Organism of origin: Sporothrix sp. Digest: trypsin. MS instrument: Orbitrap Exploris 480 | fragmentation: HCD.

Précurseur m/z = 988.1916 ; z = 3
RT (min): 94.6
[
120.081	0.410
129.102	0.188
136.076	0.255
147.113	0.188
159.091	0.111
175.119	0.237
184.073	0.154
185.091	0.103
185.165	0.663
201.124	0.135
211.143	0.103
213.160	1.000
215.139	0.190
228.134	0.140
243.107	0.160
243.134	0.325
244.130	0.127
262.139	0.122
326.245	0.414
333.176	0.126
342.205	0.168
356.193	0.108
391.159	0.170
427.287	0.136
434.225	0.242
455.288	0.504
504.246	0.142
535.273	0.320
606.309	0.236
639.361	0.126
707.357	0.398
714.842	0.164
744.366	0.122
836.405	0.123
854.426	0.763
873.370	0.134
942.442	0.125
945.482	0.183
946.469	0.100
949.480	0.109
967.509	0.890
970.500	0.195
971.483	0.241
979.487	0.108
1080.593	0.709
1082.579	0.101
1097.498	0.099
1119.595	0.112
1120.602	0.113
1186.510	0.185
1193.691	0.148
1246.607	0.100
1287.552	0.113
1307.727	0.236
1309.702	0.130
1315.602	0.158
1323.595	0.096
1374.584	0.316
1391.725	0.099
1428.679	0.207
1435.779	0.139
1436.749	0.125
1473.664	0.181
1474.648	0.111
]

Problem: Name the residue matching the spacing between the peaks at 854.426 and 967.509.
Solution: The peaks are 113.083 apart, matching leucine or isoleucine (L/I) with residue mass 113.084.

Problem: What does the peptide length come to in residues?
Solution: 27 residues.

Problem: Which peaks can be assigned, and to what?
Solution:
147.11 y(1)+
262.14 y(2)+
333.18 y(3)+
434.23 y(4)+
535.27 y(5)+
606.31 y(6)+
707.36 y(7)+
854.43 y(8)+
967.51 y(9)+
1080.59 y(10)+
1307.73 y(12)+
1435.78 y(13)+
213.16 b(2)+
326.25 b(3)+
455.29 b(4)+
129.10 y(1)-H2O+
244.13 y(2)-H2O+
185.17 a(2)+
185.09 internal-PS
201.12 internal-SL
215.14 internal-LE-CO
228.13 internal-NL
243.11 internal-NQ
243.13 internal-LE
342.21 internal-VLE
356.19 internal-LQN
120.08 imm(F)

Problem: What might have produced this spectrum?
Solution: IVLEPSPFSDNQSLQNLLLFTATTADK (prob. 0.99)

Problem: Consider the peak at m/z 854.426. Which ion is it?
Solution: m/z 854.426 is assigned as y(8)+, that is, the last 8 residues (FTATTADK), charge 1+.

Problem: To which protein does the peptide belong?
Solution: Clathrin heavy chain (CHC1, A0ABP0BCQ6, Sporothrix eucalyptigena), residues 1018 to 1044 (other genes whose proteins hold it: 1).